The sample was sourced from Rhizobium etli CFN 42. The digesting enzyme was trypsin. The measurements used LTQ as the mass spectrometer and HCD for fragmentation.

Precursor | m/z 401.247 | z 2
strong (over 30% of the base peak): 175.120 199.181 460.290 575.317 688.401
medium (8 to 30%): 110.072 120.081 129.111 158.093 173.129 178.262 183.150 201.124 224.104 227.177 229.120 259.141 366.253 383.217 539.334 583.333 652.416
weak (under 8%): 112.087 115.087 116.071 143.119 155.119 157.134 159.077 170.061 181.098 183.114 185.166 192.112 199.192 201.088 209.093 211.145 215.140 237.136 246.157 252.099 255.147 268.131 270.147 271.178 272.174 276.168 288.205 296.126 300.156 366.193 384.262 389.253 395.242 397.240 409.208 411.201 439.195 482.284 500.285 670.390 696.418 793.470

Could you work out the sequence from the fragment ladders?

Given a precursor m/z of 401.247 and a charge of 2+, the neutral mass equals 800.479 Da.

Reading the y ions from the C-terminus, with water plus a proton (19.018) as the start:
y1 175.120: +156.102 = R
y2 276.168: +101.048 = T
y3 389.253: +113.085 = L/I
y4 460.290: +71.037 = A
y5 575.317: +115.027 = D
y6 688.401: +113.084 = L/I
Step from the last y ion to MH+: 113.09 = L/I

Peptide match LLDALTR; calc. mass 800.476 Da. Note that the steps do not separate L from I.

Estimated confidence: 0.99
Peak annotations:
ion	m/z
R-NH3 immonium	112.09
y(1)-NH3	158.09
y(1)	175.12
a(2)	199.18
internal LD-CO	201.12
internal LT	215.14
b(2)	227.18
internal LD	229.12
y(2)-NH3	259.14
y(2)	276.17
internal LDA	300.16
y(3)	389.25
y(4)	460.29
y(5)	575.32
y(6)-H2O	670.39
y(6)	688.40